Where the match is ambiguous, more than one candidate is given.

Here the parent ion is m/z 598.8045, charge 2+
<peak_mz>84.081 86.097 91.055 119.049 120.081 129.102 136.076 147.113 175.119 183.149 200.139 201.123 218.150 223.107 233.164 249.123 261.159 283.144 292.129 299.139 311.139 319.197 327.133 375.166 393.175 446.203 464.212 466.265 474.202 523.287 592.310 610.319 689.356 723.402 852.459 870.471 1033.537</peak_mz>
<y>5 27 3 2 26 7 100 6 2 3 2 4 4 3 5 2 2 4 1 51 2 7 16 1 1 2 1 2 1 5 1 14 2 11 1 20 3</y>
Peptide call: YYFLSGFTAK [very high]
PTMs: none | Molecular formula: C60H81N11O15 | Monoisotopic mass: 1195.5914 Da | Mass error: +2.6 ppm | Share of listed intensity explained: 95% | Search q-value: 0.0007 | Residues the ladder does not order: none
Fragment matches: 84.081 = immonium K-NH3, 86.097 = immonium L/I, 120.081 = immonium F, 129.102 = y1-H2O, 136.076 = immonium Y, 147.113 = y1, 200.139 = y2-H2O, 201.123 = y2-NH3, 218.150 = y2, 233.164 = int. FL-CO, 249.123 = int. FT, 261.159 = int. FL, 283.144 = int. YF-CO, 292.129 = int. SGF, 299.139 = a2, 311.139 = int. YF, 319.197 = y3, 327.133 = b2, 393.175 = int. SGFT, 446.203 = a3, 466.265 = y4, 474.202 = b3, 523.287 = y5, 592.310 = y6-H2O, 610.319 = y6, 723.402 = y7, 852.459 = y8-H2O, 870.471 = y8, 1033.537 = y9

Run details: Cleavage enzyme: trypsin. The spectra were recorded on Q Exactive HF.